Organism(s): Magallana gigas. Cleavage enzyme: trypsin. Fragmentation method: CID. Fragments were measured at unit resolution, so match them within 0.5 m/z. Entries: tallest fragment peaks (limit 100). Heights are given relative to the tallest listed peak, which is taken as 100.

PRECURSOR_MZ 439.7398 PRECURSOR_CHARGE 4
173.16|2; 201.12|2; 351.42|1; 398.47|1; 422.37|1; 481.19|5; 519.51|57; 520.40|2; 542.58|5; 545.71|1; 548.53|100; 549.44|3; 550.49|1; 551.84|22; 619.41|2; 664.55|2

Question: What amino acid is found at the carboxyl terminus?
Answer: K (lysine).

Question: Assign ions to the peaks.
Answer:
y12(3+) 481.19
y14(3+) 548.53
b2 201.12
y13(3+) or b9-H2O(2+) 519.51

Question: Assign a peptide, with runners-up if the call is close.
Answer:
1. LSDLLDRLEHGVNFK (99%)